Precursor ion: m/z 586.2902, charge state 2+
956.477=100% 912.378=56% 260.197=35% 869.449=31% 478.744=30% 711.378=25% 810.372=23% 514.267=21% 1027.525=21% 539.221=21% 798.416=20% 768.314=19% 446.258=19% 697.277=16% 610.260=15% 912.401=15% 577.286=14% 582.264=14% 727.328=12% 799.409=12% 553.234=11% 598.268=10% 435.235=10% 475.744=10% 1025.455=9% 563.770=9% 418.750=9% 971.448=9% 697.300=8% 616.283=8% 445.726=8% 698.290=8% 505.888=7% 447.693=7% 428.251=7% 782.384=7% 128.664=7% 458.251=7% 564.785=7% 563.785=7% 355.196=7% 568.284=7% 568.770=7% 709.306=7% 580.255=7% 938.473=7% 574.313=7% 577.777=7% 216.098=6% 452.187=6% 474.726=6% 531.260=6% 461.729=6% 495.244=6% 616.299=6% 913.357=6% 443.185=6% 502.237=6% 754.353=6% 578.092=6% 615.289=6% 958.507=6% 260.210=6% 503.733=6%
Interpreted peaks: y9+ 956.477, b9+ 912.378, y2+ 260.197, y8+ 869.449, y9++ 478.744, y6+ 711.378, y10++ 514.267, y10+ 1027.525, y7+ 798.416, y4+ 446.258, p-H2O++ 577.286, b6+ 598.268, y8++ 435.235, b10+ 1025.455, b9-H2O++ 447.693, y4-H2O+ 428.251, b6-H2O+ 580.255, y9-H2O+ 938.473, y5+ 574.313, p-NH3++ 577.777, b2+ 216.098, int. HQAD 452.187, b5-H2O+ 443.185
Hits:
1) [+57.0215]-SASASHQADIK [0.70]

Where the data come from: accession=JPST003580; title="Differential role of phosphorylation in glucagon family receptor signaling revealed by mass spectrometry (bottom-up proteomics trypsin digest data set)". The sample was sourced from Homo sapiens. Conditions of this sample: strain: FreeStyle 293-F; material: cells; treatment: vehicle (DMSO); time: 10 min. Digestion was done with trypsin.